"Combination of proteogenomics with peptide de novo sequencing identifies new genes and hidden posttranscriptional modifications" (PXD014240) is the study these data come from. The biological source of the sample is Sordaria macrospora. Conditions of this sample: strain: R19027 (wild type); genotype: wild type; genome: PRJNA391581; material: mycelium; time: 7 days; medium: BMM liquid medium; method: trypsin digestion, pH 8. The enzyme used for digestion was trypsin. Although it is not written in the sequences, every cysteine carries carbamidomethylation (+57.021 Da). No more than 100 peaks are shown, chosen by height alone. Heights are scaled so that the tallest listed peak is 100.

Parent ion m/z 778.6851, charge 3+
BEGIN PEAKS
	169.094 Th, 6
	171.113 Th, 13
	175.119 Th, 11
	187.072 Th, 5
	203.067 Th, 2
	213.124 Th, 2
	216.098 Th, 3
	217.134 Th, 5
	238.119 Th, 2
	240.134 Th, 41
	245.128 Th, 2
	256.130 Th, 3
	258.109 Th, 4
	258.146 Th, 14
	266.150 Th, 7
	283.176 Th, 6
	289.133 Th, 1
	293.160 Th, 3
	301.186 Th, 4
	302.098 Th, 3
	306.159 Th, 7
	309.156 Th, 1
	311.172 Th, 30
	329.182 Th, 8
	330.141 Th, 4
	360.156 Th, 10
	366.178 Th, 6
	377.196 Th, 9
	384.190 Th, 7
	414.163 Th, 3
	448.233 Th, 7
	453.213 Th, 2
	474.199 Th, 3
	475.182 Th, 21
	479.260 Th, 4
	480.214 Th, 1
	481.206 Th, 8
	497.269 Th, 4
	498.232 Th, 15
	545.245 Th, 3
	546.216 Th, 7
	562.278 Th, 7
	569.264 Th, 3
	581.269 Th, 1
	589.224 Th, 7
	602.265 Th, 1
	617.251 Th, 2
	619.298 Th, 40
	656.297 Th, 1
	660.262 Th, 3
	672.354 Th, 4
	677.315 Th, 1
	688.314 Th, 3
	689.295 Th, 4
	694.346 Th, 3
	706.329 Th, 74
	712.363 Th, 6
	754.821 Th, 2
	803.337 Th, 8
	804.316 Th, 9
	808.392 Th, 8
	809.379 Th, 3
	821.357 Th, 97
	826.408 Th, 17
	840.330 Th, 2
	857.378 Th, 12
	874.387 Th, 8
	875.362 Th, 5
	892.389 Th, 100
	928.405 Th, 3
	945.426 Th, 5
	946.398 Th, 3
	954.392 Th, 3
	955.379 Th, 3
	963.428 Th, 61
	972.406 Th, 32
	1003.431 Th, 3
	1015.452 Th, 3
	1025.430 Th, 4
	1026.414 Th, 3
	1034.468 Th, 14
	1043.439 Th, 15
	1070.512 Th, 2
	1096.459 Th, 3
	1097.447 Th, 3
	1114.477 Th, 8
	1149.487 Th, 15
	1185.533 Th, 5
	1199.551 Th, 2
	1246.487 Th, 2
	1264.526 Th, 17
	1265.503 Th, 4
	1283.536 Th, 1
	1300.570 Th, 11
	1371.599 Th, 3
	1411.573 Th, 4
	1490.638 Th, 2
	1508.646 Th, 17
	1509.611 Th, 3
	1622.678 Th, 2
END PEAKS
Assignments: 175.119 = y1, 306.159 = y2, 377.196 = y3, 448.233 = y4, 562.278 = y5, 619.298 = y6, 706.329 = y7, 821.357 = y8, 892.389 = y9, 963.428 = y10, 1034.468 = y11, 1149.487 = y12, 1264.526 = y13, 1411.573 = y14, 1508.646 = y15, 754.821 = y15^2+, 1622.678 = y16, 1003.431 = y20^2+, 171.113 = b2, 258.146 = b3, 329.182 = b4, 497.269 = b6, 712.363 = b8, 826.408 = b9, 1070.512 = b11, 1185.533 = b12, 1300.570 = b13, 1371.599 = b14, 289.133 = y2-NH3, 545.245 = y5-NH3, 602.265 = y6-NH3, 688.314 = y7-H2O, 689.295 = y7-NH3, 803.337 = y8-H2O, 804.316 = y8-NH3, 874.387 = y9-H2O, 875.362 = y9-NH3, 945.426 = y10-H2O, 946.398 = y10-NH3, 1246.487 = y13-H2O, 1490.638 = y15-H2O, 240.134 = b3-H2O, 311.172 = b4-H2O, 479.260 = b6-H2O, 694.346 = b8-H2O, 808.392 = b9-H2O, 809.379 = b9-NH3, 1283.536 = b13-NH3, 301.186 = a4, 187.072 = internal DA, 203.067 = internal DS, 216.098 = internal SQ, 217.134 = internal PF-CO, 238.119 = internal SAP-H2O, 245.128 = internal PF, 256.130 = internal SAP, 258.109 = internal DAA, 302.098 = internal DDA, 330.141 = internal SQN, 360.156 = internal PFD, 384.190 = internal PASQ, 474.199 = internal NPFD, 475.182 = internal PFDD, 498.232 = internal PASQN, 546.216 = internal PFDDA
Interpretation: GLSAPASQNPFDDAAADSGNAAMR
How sure: almost certain
Mods: none | Elemental formula: C95H148N30O37S | Share of listed intensity explained: 83% | Backbone bonds with an ion: 20 of 23 | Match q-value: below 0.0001 | From protein: Acid phosphatase-like protein (SMACR_00998, A0A8S8ZP76) | Location: 192-215 | Protein's organism: Sordaria macrospora | Order not fixed by the main ion series: G1-L2, P5-A6, S7-Q8